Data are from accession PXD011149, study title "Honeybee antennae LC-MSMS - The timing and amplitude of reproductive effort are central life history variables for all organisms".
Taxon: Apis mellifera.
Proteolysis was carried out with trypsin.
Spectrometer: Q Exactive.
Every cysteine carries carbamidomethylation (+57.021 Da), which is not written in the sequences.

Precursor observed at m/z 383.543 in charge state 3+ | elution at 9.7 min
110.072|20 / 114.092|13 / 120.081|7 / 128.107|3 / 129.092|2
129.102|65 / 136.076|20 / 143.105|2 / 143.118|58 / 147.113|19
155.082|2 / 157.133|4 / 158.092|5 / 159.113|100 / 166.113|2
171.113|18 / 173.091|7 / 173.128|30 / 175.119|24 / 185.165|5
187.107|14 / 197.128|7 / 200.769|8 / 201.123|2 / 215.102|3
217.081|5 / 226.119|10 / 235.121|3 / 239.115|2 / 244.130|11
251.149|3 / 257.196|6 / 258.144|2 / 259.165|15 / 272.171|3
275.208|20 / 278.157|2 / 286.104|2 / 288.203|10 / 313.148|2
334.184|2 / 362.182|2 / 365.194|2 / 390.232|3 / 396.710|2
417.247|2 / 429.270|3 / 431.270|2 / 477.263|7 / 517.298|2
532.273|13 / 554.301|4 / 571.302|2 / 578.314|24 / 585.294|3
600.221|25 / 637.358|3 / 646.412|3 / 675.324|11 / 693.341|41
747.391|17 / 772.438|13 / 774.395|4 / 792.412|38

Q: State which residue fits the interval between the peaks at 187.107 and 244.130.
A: The gap comes to 57.023. The residue that fits is glycine (G), residue mass 57.021.

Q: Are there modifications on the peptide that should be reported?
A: No modifications to list.

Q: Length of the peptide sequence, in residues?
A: It has 11 residues.

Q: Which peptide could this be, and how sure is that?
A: SVGIVDTSDKK (secure)

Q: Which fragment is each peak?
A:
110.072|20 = unassigned / 114.092|13 = unassigned / 120.081|7 = unassigned / 128.107|3 = unassigned / 129.092|2 = unassigned
129.102|65 = y1-18 / 136.076|20 = unassigned / 143.105|2 = unassigned / 143.118|58 = int GI-28 / 147.113|19 = y1
155.082|2 = unassigned / 157.133|4 = unassigned / 158.092|5 = unassigned / 159.113|100 = a2 / 166.113|2 = unassigned
171.113|18 = int GI / 173.091|7 = unassigned / 173.128|30 = unassigned / 175.119|24 = unassigned / 185.165|5 = unassigned
187.107|14 = b2 / 197.128|7 = unassigned / 200.769|8 = unassigned / 201.123|2 = unassigned / 215.102|3 = int VD
217.081|5 = int DT / 226.119|10 = b3-18 / 235.121|3 = unassigned / 239.115|2 = unassigned / 244.130|11 = b3
251.149|3 = unassigned / 257.196|6 = y2-18 / 258.144|2 = unassigned / 259.165|15 = unassigned / 272.171|3 = unassigned
275.208|20 = y2 / 278.157|2 = unassigned / 286.104|2 = unassigned / 288.203|10 = unassigned / 313.148|2 = unassigned
334.184|2 = unassigned / 362.182|2 = unassigned / 365.194|2 = unassigned / 390.232|3 = y3 / 396.710|2 = y7^2
417.247|2 = unassigned / 429.270|3 = unassigned / 431.270|2 = unassigned / 477.263|7 = y4 / 517.298|2 = unassigned
532.273|13 = unassigned / 554.301|4 = unassigned / 571.302|2 = b6 / 578.314|24 = y5 / 585.294|3 = unassigned
600.221|25 = unassigned / 637.358|3 = unassigned / 646.412|3 = unassigned / 675.324|11 = y6-18 / 693.341|41 = y6
747.391|17 = unassigned / 772.438|13 = unassigned / 774.395|4 = y7-18 / 792.412|38 = y7